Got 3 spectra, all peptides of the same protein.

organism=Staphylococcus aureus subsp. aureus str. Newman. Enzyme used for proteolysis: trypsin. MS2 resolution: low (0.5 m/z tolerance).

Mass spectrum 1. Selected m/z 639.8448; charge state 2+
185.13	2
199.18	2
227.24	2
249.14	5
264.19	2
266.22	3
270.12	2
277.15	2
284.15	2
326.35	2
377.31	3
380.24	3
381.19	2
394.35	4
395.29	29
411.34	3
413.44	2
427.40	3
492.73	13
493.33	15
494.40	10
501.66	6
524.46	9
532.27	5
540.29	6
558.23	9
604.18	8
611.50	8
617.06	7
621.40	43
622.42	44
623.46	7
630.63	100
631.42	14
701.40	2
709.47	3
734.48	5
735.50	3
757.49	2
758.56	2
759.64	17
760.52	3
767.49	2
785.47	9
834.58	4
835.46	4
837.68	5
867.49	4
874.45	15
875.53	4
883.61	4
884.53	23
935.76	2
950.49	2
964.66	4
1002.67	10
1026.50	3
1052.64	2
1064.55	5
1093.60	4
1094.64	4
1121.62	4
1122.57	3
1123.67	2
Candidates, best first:
1. YLQDHQVPIR[Label:13C(6)15N(4)] (prob. 99%)
Fragment annotation: 185.13 = y1 | 249.14 = a2 | 395.29 = y3 | 494.40 = y4 | 558.23 = y9(2+) | 622.42 = y5 | 623.46 = y5 13C | 630.63 = p-H2O(2+) | 757.49 = a6 | 759.64 = y6 | 760.52 = y6 13C | 767.49 = b6-H2O | 785.47 = b6 | 867.49 = b7-NH3 | 874.45 = y7 | 875.53 = y7 13C | 884.53 = b7 | 964.66 = b8-NH3 | 1002.67 = y8 | 1094.64 = b9

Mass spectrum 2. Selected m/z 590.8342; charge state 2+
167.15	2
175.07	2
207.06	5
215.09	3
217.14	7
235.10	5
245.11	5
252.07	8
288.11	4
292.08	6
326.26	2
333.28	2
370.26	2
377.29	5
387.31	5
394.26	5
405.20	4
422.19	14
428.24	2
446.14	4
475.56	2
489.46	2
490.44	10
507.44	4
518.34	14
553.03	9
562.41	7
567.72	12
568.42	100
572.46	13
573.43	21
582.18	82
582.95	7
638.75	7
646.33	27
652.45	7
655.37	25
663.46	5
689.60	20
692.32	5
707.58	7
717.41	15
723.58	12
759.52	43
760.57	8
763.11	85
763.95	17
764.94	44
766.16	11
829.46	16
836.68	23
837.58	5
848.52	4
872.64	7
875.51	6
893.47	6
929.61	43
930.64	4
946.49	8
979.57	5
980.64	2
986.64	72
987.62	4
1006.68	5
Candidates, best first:
1. [Carbamidomethyl]-HGGILQMVLR (prob. 90%)
Fragment annotation: 167.15 = a1 | 175.07 = y1 | 252.07 = b2 | 288.11 = y2 | 370.26 = y3-NH3 | 387.31 = y3 | 394.26 = a4 | 422.19 = b4 | 518.34 = y4 | 582.18 = p-H2O(2+) | 646.33 = y5 or b6-NH3 | 663.46 = b6 | 759.52 = y6 | 760.57 = y6 13C | 872.64 = y7 | 875.51 = b8-H2O | 893.47 = b8 | 929.61 = y8 | 930.64 = y8 13C | 986.64 = y9 | 987.62 = y9 13C | 1006.68 = b9

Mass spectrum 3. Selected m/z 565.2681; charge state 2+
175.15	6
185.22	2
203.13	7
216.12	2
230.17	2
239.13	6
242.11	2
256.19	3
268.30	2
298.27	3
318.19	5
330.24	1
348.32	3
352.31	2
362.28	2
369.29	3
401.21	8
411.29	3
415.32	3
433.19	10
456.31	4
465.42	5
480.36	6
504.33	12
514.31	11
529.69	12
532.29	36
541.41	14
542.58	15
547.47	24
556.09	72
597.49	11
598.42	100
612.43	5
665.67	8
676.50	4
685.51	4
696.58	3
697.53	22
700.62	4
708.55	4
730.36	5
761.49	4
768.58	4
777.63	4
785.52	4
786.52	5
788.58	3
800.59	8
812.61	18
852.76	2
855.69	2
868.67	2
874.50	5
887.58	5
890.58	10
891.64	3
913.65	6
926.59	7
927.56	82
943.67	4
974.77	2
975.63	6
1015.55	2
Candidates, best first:
1. AMDDVGGDITK[Label:13C(6)15N(2)] (prob. 99%)
Fragment annotation: 175.15 = a2 | 185.22 = b2-H2O | 203.13 = b2 | 256.19 = y2 | 318.19 = b3 | 352.31 = y3-NH3 | 369.29 = y3 | 415.32 = b4-H2O | 433.19 = b4 | 504.33 = a5 | 514.31 = b5-H2O | 529.69 = y10(2+) | 532.29 = b5 | 541.41 = y5 | 556.09 = p-H2O(2+) | 598.42 = y6 | 697.53 = y7 | 761.49 = b8 | 812.61 = y8 | 874.50 = b9 | 927.56 = y9 | 975.63 = b10

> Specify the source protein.
Aconitate hydratase A (acnA, P63433).

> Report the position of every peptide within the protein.
AMDDVGGDITK (106-116), YLQDHQVPIR (701-710), HGGILQMVLR (887-896).

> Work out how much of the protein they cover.
The covered part amounts to 31 of 901 residues (3%).